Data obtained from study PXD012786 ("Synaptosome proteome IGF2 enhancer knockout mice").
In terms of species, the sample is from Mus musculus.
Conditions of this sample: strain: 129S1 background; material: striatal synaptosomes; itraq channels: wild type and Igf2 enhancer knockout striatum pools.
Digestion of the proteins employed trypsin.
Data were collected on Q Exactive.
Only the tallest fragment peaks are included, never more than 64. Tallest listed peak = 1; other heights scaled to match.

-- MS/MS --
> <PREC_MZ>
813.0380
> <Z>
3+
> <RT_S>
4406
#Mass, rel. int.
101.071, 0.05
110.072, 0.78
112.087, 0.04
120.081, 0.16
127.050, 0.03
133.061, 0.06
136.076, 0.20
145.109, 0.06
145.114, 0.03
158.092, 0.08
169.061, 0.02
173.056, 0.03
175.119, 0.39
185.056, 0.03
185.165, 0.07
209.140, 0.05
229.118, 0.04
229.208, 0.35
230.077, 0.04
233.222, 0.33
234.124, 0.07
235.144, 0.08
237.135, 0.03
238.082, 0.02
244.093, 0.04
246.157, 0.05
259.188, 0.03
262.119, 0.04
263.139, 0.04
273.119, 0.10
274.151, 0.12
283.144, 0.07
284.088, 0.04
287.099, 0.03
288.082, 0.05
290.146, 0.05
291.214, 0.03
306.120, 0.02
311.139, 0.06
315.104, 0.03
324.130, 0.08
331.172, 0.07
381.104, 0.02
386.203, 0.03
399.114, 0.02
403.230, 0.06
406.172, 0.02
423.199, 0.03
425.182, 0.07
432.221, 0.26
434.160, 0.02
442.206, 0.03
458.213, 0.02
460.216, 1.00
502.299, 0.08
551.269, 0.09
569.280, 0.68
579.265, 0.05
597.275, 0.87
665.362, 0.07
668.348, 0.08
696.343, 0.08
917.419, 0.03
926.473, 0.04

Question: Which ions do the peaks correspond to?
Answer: y1 (175.119); y2 (290.146); y3 (403.230); y4 (502.299); y5 (665.362); y7 (926.473); b1 (274.151); b2 (331.172); b3 (460.216); b4 (597.275); b5 (696.343); y1-17 (158.092); y2-17 (273.119); y3-17 (386.203); b3-18 (442.206); b4-18 (579.265); a1 (246.157); a3 (432.221); a4 (569.280); a5 (668.348); int. GD (173.056); int. HV-28 (209.140); int. ID (229.118); int. DN (230.077); int. NF-28 (234.124); int. YV-28 (235.144); int. HV (237.135); int. DQ (244.093); int. NF (262.119); int. YV (263.139); int. FY-28 (283.144); int. GDN (287.099); int. GDD (288.082); int. GEH-18 (306.120); int. FY (311.139); int. GEH (324.130); int. GEHV (423.199); int. NFY (425.182); imm Q (101.071); imm H (110.072); imm R-17 (112.087); imm F (120.081); imm Y (136.076); cleaved tag (145.109)

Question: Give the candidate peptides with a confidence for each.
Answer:
#1 (itraq4)-EGEHVIDQGDDGDNFYVIDR	0.99

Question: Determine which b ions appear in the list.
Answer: b1, b2, b3, b4 and b5.

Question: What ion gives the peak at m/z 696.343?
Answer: The identity of the m/z 696.343 peak is b5: the first 5 residues (EGEHV), charge 1+.

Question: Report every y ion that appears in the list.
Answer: y1, y2, y3, y4, y5 and y7.